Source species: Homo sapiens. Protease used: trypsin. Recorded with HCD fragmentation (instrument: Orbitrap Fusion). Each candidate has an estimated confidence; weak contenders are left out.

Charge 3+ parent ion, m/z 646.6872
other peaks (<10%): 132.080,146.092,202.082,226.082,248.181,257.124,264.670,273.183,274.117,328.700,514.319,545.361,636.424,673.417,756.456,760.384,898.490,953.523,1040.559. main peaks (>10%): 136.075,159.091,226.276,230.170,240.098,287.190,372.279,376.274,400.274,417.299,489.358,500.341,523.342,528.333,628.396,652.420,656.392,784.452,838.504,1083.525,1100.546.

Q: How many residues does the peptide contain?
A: It has 12 residues.

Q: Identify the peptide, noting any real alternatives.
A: (tmt)-GLQQQNSDWYLK(tmt) 99%

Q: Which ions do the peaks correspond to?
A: immonium Y (136.075), immonium W (159.091), int NS (202.082), tag ion (230.170), int QQ (257.124), b_1 (287.190), a_2 (372.279), y_1 (376.274), b_2 (400.274), y_2 (489.358), a_3 (500.341), b_3 (528.333), a_4 (628.396), y_3 (652.420), b_4 (656.392), a_5 (756.456), b_5 (784.452), y_4 (838.504), b_6 (898.490), y_5 (953.523), y_6 (1040.559), b_8-NH3 (1083.525), b_8 (1100.546)